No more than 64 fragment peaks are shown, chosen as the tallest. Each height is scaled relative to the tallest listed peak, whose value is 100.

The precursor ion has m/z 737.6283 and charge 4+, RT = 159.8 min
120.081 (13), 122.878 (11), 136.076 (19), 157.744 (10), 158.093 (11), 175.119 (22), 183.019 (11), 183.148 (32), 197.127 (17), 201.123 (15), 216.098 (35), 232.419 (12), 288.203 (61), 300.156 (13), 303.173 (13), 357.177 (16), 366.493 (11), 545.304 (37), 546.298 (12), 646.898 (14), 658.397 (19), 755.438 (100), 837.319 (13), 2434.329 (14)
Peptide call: GALDIALAHTGADFHC[Carbamidomethyl]IGQIMPIAEGIR
Reliability: strong
Elemental formula: C129H207N37O38S2
Theoretical neutral mass: 2946.4844 Da
Precursor mass error: -0.1 ppm
Share of listed intensity explained: 54%
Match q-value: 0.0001
Source protein: Thiamine-monophosphate kinase (thiL, B4EU21)
Location: 277-304
Taxon: Proteus mirabilis
Identified fragments: 755.44 is y7, 288.20 is y2, 545.30 is y5, 175.12 is y1, 357.18 is b4, 300.16 is internal ALD, 120.08 is imm. F, 546.30 is b12++, 158.09 is y1-NH3

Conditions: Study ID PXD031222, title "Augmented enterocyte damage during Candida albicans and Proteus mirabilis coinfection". Species in the dataset: Candida albicans and Proteus mirabilis HI4320. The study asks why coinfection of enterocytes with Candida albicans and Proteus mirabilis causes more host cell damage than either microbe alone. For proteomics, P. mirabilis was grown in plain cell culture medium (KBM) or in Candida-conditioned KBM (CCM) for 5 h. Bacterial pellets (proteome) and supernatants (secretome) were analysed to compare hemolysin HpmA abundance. The sample: strain: HI4320; medium: KBM cell culture medium; treatment: none (unconditioned medium); time: 5 h. Protein digestion was performed with trypsin. The measurements were made on Q Exactive HF.